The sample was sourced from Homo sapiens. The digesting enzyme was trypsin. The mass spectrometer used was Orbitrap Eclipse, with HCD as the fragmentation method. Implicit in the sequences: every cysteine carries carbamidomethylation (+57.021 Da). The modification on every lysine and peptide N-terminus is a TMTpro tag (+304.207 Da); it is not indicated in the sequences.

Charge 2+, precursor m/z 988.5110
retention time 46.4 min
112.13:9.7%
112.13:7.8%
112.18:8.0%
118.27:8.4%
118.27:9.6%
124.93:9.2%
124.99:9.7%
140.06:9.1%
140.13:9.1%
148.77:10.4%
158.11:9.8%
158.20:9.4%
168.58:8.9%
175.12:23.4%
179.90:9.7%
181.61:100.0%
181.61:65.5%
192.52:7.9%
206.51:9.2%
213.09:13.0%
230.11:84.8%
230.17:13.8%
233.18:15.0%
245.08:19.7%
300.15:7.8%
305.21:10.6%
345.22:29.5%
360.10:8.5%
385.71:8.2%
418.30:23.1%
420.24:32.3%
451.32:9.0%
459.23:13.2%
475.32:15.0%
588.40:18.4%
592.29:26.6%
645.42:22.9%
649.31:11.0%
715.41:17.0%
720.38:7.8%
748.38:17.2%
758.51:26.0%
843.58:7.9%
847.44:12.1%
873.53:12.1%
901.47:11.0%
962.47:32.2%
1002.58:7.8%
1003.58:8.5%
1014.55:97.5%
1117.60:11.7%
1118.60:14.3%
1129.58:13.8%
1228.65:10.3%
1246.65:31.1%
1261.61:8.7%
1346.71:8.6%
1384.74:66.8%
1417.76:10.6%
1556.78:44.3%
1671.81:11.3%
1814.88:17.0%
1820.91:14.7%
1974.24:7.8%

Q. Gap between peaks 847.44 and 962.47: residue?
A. Observed difference: 115.03. Matching residue: aspartate (D). Residue mass: 115.03.

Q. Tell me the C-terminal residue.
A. Arginine (R)

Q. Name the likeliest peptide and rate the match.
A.
* N(+0.98)GDGVVDIGELQEGLR	99%

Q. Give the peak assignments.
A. 175.12 -> y1; 345.22 -> y3; 715.41 -> y6; 901.47 -> y8; 1014.55 -> y9; 1129.58 -> y10; 1228.65 -> y11; 1384.74 -> y13; 1556.78 -> y15; 420.24 -> b1; 592.29 -> b3; 649.31 -> b4; 748.38 -> b5; 847.44 -> b6; 962.47 -> b7; 1261.61 -> b10; 720.38 -> a5; 300.15 -> internal IGE; 305.21 -> cleaved tag

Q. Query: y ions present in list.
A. y1, y3, y6, y8, y9, y10, y11, y13 and y15.

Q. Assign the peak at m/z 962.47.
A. The peak at m/z 962.47 belongs to b7, i.e. the first 7 residues (NGDGVVD), charge 1+.